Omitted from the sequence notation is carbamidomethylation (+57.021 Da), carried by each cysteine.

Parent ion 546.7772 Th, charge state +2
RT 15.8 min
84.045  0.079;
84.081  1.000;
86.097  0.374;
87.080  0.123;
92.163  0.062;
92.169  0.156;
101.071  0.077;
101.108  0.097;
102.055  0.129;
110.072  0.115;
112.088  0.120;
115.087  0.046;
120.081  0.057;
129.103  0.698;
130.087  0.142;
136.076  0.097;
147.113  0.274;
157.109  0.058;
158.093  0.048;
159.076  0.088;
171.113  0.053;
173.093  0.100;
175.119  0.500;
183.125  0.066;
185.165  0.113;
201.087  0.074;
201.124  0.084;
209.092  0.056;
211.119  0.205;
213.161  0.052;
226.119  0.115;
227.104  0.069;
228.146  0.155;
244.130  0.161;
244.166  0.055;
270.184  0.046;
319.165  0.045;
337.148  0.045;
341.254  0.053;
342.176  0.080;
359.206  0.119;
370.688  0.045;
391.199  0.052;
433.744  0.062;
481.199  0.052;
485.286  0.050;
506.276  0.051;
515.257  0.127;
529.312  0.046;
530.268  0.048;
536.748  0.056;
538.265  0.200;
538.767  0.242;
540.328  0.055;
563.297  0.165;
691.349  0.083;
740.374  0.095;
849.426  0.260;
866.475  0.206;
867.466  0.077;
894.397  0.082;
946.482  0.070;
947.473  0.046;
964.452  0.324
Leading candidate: KDSAQGFPSR, probability 0.99
Molecular formula: C46H73N15O16; Precursor error: +3.5 ppm; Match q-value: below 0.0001; Protein: Protein piccolo (Pclo, Q9QYX7); Protein positions: 1416-1425; Precursor neutral mass: 1091.540 Da; Residues the ladder does not order: S3-A4, P8-S9
Interpreted peaks:
  84.081 imm(K-NH3)
  175.119 y1
  964.452 y9
  849.426 y8
  538.767 parent-NH3++ M+1
  538.265 parent-NH3++
  563.297 y5
  244.130 b2
  112.088 imm(R-NH3)
  359.206 y3
  226.119 b2-H2O
  101.108 a1
  691.349 y6
  342.176 y3-NH3
  84.045 imm(Q-NH3)
  101.071 imm(Q)
  227.104 b2-NH3
  157.109 y1-H2O
  120.081 imm(F)
  506.276 y4
  158.093 y1-NH3

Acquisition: The sample was taken from Mus musculus. The sample: material: brain tryptic digest; dose: 100 ng peptide injected. The peptides come from proteins digested with trypsin. Instrument: Q Exactive; fragmentation: HCD.